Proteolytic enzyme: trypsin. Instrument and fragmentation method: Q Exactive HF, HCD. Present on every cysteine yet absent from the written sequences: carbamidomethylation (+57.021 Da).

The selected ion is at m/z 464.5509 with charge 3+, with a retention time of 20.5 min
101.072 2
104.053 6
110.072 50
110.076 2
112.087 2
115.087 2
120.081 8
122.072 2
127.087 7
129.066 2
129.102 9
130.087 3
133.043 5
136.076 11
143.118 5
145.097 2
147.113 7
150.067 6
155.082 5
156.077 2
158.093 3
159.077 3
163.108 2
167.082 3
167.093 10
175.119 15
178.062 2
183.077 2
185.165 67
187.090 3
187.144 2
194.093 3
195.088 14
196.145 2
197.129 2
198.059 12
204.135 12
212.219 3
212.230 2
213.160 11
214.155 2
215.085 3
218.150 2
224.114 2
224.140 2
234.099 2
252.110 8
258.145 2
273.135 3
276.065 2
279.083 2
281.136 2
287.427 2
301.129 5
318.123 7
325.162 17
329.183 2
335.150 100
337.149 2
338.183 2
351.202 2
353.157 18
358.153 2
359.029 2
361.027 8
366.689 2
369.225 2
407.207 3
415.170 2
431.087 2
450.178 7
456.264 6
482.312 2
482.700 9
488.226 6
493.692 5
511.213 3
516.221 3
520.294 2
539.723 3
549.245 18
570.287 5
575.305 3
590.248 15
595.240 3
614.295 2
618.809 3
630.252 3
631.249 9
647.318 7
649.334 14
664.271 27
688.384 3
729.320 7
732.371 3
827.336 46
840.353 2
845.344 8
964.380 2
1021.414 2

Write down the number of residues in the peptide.
The peptide is 12 residues long.

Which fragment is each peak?
y1 +R 175.119, y2 +C 335.150, y3 +D 450.178, y4 +V 549.245, y5 +D 664.271, y6 +Y 827.336, y7++ +H 482.700, y8 +G 1021.414, y8++ 511.213, y9++ +G 539.723, y10++ +T 590.248, b2 +VI 213.160, y1-NH3 158.093, y2-NH3 318.123, a2 185.165, internal-TG 159.077, internal-GH-CO 167.093, internal-GH 195.088, internal-GGH 252.110, internal-HY-CO 273.135, internal-DC 276.065, internal-HY 301.129, internal-ITGG 329.183, internal-TGGH 353.157, internal-GHY 358.153, internal-GGHY 415.170, imm H 110.072, imm R-NH3 112.087, imm C(cam) 133.043, imm Y 136.076

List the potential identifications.
VITGGHYDVDCR - firm, 99%

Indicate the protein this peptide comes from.
Transmembrane emp24 domain-containing protein 7 (TMED7, Q9Y3B3), residues 65 to 76; number of other genes with the same peptide: 1.

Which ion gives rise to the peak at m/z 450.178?
m/z 450.178 is assigned as y3, that is, the last 3 residues (DCR), charge 1+.

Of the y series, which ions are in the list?
y1, y2, y3, y4, y5, y6, y7, y8, y9 and y10.